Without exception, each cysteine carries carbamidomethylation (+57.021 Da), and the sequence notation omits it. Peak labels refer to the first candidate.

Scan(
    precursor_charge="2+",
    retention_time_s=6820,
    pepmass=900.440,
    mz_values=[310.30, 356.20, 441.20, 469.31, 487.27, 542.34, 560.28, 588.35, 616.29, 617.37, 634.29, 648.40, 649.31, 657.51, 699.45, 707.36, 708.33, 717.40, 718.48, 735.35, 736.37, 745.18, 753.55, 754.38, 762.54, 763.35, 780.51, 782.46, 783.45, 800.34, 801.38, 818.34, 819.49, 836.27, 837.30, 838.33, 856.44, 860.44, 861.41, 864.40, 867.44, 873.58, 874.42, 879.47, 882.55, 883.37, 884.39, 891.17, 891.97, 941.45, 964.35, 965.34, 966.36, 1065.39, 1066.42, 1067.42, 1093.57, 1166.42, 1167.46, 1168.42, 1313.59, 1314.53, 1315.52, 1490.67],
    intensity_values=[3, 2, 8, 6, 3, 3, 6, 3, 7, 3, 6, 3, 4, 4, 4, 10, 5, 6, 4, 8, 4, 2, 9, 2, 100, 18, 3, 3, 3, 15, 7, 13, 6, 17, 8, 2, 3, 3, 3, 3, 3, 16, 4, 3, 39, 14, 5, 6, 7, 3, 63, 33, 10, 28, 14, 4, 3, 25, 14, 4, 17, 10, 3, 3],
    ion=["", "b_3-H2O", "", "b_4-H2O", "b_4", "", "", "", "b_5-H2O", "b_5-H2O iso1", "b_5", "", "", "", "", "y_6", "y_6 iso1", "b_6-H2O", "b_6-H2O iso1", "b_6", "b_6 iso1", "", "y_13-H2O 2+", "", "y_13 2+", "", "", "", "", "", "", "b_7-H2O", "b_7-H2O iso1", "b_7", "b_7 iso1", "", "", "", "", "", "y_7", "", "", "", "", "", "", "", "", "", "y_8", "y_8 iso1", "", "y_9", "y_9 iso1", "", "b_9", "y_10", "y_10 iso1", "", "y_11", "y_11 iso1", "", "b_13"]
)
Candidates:
1) EFPIFTTPCPSNVYK (99%)
Modifications: only the fixed ones | Explained intensity: 66% | Source protein: Fibropellin-1 (A0A8W8JHD7) | Position in protein: 2694-2708 | Neutral mass: 1798.865 Da

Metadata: Organism: Magallana gigas. Conditions of this sample: material: gill mitochondria; extract: phosphoprotein-enriched mitochondrial proteins. Digestion protease: trypsin. Dissociation method: CID. MS2 resolution: low (0.5 m/z tolerance).